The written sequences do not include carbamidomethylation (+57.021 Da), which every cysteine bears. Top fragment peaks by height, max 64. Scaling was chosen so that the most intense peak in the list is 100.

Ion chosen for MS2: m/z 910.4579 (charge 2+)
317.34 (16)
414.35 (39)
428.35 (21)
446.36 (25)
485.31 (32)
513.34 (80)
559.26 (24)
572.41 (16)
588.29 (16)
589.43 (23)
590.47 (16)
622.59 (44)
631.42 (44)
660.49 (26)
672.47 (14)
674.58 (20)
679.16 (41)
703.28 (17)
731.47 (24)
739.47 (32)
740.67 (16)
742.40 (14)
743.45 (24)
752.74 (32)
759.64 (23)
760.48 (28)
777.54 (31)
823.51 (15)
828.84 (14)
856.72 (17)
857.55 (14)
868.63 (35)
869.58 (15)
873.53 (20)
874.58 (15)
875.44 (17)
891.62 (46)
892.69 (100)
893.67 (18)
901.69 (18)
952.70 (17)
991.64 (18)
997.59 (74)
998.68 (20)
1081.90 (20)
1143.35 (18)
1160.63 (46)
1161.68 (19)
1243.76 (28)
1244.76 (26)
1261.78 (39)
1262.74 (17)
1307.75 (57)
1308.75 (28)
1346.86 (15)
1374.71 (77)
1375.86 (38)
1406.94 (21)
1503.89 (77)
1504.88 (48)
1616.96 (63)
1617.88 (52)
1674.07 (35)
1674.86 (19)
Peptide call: RQEVPEEEYTIELGK
ID confidence: almost certain, 99%
Also possible: n/a
Mods: none
Formula: C79H126N20O29
Calculated monoisotopic mass: 1818.9000 Da
Share of listed intensity explained: 63%
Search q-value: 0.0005
Organism: Bacillus subtilis
Order not fixed by the main ion series: R1-E3, P5-E6
Marked peaks: {"317.34": "y3", "414.35": "b3", "428.35": "y4-18", "446.36": "y4", "513.34": "b4", "559.26": "y5", "631.42": "b10(2+)", "660.49": "y6", "739.47": "b6", "740.67": "b6 13C", "752.74": "b12(2+)", "759.64": "y13-18(2+)", "823.51": "y7", "868.63": "b7", "869.58": "b7 13C", "901.69": "parent-18(2+)", "952.70": "y8", "997.59": "b8", "998.68": "b8 13C", "1081.90": "y9", "1160.63": "b9", "1161.68": "b9 13C", "1243.76": "b10-18", "1261.78": "b10", "1262.74": "b10 13C", "1307.75": "y11", "1308.75": "y11 13C", "1374.71": "b11", "1375.86": "b11 13C", "1406.94": "y12", "1503.89": "b12", "1504.88": "b12 13C", "1616.96": "b13", "1617.88": "b13 13C", "1674.07": "b14"}

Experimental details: This sample is of Bacillus subtilis subsp. subtilis str. 168 origin. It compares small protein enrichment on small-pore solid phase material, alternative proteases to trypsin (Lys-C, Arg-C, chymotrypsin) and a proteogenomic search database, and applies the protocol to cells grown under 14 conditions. The sample: strain: 168 trp+; material: cells (intracellular proteins); extract: Lys-C digest; method: LTQ Orbitrap Elite, CID. Enzyme: trypsin. Note that fragmentation was by CID. Fragment masses are of low resolution, good to about 0.5 m/z.